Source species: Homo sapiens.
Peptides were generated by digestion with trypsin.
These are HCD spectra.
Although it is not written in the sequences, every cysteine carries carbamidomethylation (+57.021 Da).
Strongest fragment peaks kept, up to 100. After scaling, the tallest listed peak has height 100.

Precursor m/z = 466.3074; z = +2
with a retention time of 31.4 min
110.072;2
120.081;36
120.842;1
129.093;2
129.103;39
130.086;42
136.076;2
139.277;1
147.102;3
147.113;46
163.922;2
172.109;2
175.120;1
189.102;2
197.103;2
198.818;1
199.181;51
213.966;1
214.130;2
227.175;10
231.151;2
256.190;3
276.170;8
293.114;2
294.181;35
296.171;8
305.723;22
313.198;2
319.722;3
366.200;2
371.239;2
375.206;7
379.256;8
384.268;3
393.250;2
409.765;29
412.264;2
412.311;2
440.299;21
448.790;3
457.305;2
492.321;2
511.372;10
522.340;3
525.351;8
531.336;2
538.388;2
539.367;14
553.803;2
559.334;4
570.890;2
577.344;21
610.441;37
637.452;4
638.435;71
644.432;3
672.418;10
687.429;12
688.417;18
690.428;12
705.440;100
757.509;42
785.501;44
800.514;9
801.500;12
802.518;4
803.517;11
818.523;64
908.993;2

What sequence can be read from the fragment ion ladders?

The precursor at m/z 466.3074, charge 2+, has a neutral mass of 930.600 Da.

y ions, from the C-terminus, starting at water plus a proton (19.018):
y1 147.113: +128.095 = K
y2 294.181: +147.068 = F
y3 393.250: +99.069 = V
y4 492.321: +99.071 = V
y6 705.440: +213.119 = a gap that fits G + R, or N + V (order open)
y7 818.523: +113.083 = L/I
Going from the last y ion to the whole peptide (MH+): 113.08 = L/I

b series, N-terminal end first, starting from the mass of a proton (1.007):
b2 227.175: +226.168 = perhaps L/I + L/I
b4 440.299: +213.124 = a gap that fits G + R, or N + V (order open)
b5 539.367: +99.068 = V
b6 638.435: +99.068 = V
b7 785.501: +147.066 = F
Between the last b ion and the whole peptide (MH+ - H2O): 128.10 = K

From these steps alone: LL[213.124 Da]VVFK. Leu and Ile weigh the same, so both are written L.

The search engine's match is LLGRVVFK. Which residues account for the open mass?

The gap of 213.124 is GR, calculated 213.123.
Calculated mass 930.601 Da; observed 930.600 Da.

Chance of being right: 0.99
Peak assignments: 120.081 [imm. F]; 129.103 [y1-H2O]; 130.086 [y1-NH3]; 147.113 [y1]; 199.181 [a2]; 214.130 [int. GR]; 227.175 [b2]; 276.170 [y2-H2O]; 294.181 [y2]; 313.198 [int. GRV]; 319.722 [b6++]; 393.250 [y3]; 409.765 [y7++]; 412.264 [int. GRVV]; 440.299 [b4]; 457.305 [parent-H2O++]; 492.321 [y4]; 511.372 [a5]; 522.340 [b5-NH3]; 539.367 [b5]; 610.441 [a6]; 638.435 [b6]; 688.417 [y6-NH3]; 705.440 [y6]; 757.509 [a7]; 785.501 [b7]; 801.500 [y7-NH3]; 818.523 [y7]